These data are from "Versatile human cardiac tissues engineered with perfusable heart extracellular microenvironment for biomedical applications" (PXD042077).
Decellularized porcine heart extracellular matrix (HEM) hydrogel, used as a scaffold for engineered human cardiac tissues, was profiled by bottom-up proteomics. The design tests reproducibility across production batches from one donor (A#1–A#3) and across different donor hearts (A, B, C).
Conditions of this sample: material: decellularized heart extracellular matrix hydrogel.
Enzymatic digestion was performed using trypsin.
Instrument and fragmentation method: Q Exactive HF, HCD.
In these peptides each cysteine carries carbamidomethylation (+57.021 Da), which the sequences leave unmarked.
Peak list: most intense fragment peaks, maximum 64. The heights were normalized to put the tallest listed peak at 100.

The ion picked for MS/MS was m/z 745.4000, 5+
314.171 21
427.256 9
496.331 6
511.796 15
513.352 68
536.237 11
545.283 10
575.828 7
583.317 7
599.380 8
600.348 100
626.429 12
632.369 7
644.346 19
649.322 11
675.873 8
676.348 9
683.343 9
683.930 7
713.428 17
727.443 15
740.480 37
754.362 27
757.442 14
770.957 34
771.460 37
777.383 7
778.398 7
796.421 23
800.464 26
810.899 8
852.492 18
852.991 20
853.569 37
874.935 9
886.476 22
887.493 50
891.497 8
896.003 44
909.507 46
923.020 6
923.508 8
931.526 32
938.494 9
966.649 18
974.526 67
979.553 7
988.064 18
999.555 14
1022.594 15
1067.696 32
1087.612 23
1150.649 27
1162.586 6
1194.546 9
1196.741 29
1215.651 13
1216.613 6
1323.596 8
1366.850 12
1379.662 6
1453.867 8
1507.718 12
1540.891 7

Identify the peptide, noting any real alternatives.
* IAELCANSIKDYELQLASYSSGLETLLNIPIKR (99%)

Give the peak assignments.
m/z 513.352: y4
m/z 626.429: y5
m/z 740.480: y6
m/z 853.569: y7
m/z 966.649: y8
m/z 1067.696: y9
m/z 1196.741: y10
m/z 1366.850: y12
m/z 683.930: y12(2+)
m/z 1453.867: y13
m/z 727.443: y13(2+)
m/z 1540.891: y14
m/z 770.957: y14(2+)
m/z 852.492: y15(2+)
m/z 896.003: y16(2+)
m/z 931.526: y17(2+)
m/z 988.064: y18(2+)
m/z 314.171: b3
m/z 427.256: b4
m/z 1507.718: b13
m/z 754.362: b13(2+)
m/z 810.899: b14(2+)
m/z 874.935: b15(2+)
m/z 496.331: y4-NH3
m/z 887.493: y16-NH3(2+)
m/z 923.020: y17-NH3(2+)
m/z 979.553: y18-NH3(2+)
m/z 536.237: internal KDYE
m/z 771.460: y14(2+)+i
m/z 852.991: y15(2+)+i

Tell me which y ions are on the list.
y4, y5, y6, y7, y8, y9, y10, y12, y13, y14, y15, y16, y17 and y18.